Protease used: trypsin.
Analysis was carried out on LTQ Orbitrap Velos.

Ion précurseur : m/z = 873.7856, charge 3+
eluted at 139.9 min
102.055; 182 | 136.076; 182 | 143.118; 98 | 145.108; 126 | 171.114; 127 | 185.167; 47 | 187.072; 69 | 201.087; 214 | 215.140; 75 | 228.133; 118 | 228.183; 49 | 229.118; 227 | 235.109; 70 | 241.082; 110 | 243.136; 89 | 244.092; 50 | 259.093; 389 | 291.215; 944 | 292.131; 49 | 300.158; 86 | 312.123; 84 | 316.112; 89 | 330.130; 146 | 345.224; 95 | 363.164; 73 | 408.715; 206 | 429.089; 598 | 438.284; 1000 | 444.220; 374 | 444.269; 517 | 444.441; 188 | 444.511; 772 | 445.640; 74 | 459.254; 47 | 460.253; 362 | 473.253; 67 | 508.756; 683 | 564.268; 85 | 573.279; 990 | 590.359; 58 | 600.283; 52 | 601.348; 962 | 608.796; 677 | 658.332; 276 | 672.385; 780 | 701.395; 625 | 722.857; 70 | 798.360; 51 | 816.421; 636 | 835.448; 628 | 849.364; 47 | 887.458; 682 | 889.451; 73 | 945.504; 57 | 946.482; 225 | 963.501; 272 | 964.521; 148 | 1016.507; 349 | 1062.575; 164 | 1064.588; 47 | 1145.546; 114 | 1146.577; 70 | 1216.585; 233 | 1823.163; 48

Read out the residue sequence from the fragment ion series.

Neutral precursor mass: 2618.335 Da, from m/z 873.7856 at charge 3+.

The y ladder begins at 19.018 (water plus a proton) and is read from the C-terminus:
y1 291.215: +272.197 = K(+144.10)
y2 438.284: +147.069 = F
y3 601.348: +163.064 = Y
y4 672.385: +71.037 = A
y5 835.448: +163.063 = Y
y6 963.501: +128.053 = Q
y7 1062.575: +99.074 = V
Final y -> MH+: 1556.77 = an open gap

Start at 1.007 (a proton) and follow the b series from the N-terminus:
b2 345.224: +344.217 = a gap (could be L/I + S, or T + V, after taking off the terminal +144.10, in either order)
b3 460.253: +115.029 = D
b5 701.395: +241.142 = a gap (could be L/I + Q, in either order)
b6 816.421: +115.026 = D
b7 887.458: +71.037 = A
b8 1016.507: +129.049 = E
b9 1145.546: +129.039 = E
b10 1216.585: +71.039 = A

Between the cleavages of b 1216.585 and y 1062.575, by the precursor mass: 341.19 = an open gap

These singly charged ions give only part of the sequence: [gap 344.217]D[gap 241.142]DAEEA[gap 341.19]VQYAYFK(itraq4).

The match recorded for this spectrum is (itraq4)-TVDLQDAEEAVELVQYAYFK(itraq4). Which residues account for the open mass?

(itraq4)-TV accounts for the 344.217 gap (calc. 344.218).
LQ accounts for the 241.142 gap (calc. 241.143).
VEL accounts for the 341.19 gap (calc. 341.195).
Total: 2618.336 Da calculated, 2618.335 Da from the precursor.

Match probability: 99%
Peak identities: imm E (102.055), imm Y (136.076), int AV-CO (143.118), whole tag (145.108), int AV (171.114), int DA (187.072), int AE (201.087), int EL-CO (215.140), int VQ (228.133), int DL (229.118), int YA (235.109), int EE-H2O (241.082), int EL (243.136), int QD (244.092), int EE (259.093), y1 (291.215), int QY (292.131), int EAV (300.158), int DAE (316.112), int AEE (330.130), b2 (345.224), int QYA (363.164), y2 (438.284), b3 (460.253), y3 (601.348), y4 (672.385), b5 (701.395), b6 (816.421), y5 (835.448), b7 (887.458), y6-NH3 (946.482), y6 (963.501), b8 (1016.507), y7 (1062.575), b9 (1145.546), b10 (1216.585)